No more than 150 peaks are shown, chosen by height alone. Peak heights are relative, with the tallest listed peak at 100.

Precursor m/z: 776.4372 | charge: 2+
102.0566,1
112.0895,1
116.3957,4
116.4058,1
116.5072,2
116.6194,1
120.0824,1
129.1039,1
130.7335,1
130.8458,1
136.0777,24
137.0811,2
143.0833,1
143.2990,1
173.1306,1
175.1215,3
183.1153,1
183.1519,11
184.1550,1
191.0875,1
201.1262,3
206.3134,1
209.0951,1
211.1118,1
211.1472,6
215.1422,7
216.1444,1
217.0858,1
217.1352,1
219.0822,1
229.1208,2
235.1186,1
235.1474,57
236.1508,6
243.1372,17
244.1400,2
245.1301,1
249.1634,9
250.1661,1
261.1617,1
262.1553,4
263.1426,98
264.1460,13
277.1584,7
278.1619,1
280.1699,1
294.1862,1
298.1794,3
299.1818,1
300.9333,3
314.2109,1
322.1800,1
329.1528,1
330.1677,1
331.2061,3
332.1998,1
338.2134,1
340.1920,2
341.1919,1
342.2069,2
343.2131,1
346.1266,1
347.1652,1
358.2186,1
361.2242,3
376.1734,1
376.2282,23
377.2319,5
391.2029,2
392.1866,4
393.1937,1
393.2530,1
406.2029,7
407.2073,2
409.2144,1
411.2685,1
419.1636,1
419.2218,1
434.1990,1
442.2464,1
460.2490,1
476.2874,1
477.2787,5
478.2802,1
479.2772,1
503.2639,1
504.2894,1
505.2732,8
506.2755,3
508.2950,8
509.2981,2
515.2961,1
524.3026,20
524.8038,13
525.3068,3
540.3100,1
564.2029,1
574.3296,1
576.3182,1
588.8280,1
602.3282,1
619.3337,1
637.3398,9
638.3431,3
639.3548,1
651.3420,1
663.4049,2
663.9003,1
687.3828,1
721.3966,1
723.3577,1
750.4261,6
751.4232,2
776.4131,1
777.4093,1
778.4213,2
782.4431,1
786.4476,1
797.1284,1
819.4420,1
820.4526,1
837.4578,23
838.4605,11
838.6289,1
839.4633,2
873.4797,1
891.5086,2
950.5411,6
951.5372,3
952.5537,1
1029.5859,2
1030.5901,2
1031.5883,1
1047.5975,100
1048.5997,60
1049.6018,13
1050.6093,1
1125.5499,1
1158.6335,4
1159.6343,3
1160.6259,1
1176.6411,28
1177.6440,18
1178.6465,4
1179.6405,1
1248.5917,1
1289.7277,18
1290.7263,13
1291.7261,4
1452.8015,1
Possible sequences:
- VYIEPISLEFVSR	99%
Mods: none | Chemical formula: C73H114N16O21 | Calculated monoisotopic mass: 1550.8344 Da | Precursor error: +16.4 ppm | Intensity explained: 91% | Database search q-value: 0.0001 | Order not shown by the fragments: none
Interpreted peaks:
y9 1047.5975
b2 263.1426
y9 13C 1048.5997
a2 235.1474
y10 1176.6411
imm Y 136.0777
b3 376.2282
y7 837.4578
y9++ 524.3026
y10 13C 1177.6440
y11 1289.7277
int. IE 243.1372
b2 13C 264.1460
y9 13C2 1049.6018
y9++ 13C 524.8038
y11 13C 1290.7263
int. PI-CO 183.1519
y7 13C 838.4605
y5 637.3398
int. YI-CO 249.1634
b4 505.2732
y4 508.2950
int. YI 277.1584
int. IE-CO 215.1422
int. YIE 406.2029
int. PI 211.1472
a2 13C 236.1508
y8 950.5411
y6 750.4261
b3 13C 377.2319
a4 477.2787
y10 13C2 1178.6465
y2 262.1553
y11 13C2 1291.7261
y10-H2O 1158.6335
y9++ 13C2 525.3068
y8 13C 951.5372
y5 13C 638.3431
y1 175.1215
b4 13C 506.2755
y10-H2O 13C 1159.6343
int. IS 201.1262
int. PIS 298.1794
y3 361.2242
int. IE 13C 244.1400
imm Y 13C 137.0811
y4 13C 509.2981
y6 13C 751.4232
y9-H2O 13C 1030.5901
int. IEP 340.1920
y9-H2O 1029.5859
y7 13C2 839.4633
int. YIE 13C 407.2073
int. PISLE 540.3100
int. YI 13C 278.1619
int. YI-CO 13C 250.1661
y9-H2O++ 515.2961
b5 602.3282
int. PISLEF 687.3828
y12 1452.8015
b3-H2O 358.2186
y9 13C3 1050.6093
int. IS-CO 173.1306
imm F 120.0824
a4 13C 478.2802
y9-H2O 13C2 1031.5883
y10++ 588.8280
int. PISL 411.2685
int. PIS-H2O 280.1699
int. IE-CO 13C 216.1444
int. PI-CO 13C 184.1550
int. ISL 314.2109
b2-H2O 245.1301
int. SLE 330.1677
int. IEP 13C 341.1919
int. PIS 13C 299.1818
y10 13C3 1179.6405
imm E 102.0566
y7-H2O 819.4420
y5-H2O 619.3337
int. IS-H2O 183.1153
y3-H2O 343.2131
imm R-NH3 112.0895
int. IEP-H2O 322.1800
Likely co-fragmented peptide: SMSEEVIGFIEANK (2+, m/z 777.39): b2 219.0822, y2 261.1617, y3 332.1998, b5 564.2029, y5 574.3296, y6 721.3966, y7 778.4213, y8 891.5086

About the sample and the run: Experimental condition: material: bacterial cells; medium: meat simulation medium; time: exponential growth phase. Digest: trypsin. The instrument was Q Exactive HF-X, and the fragmentation method was HCD.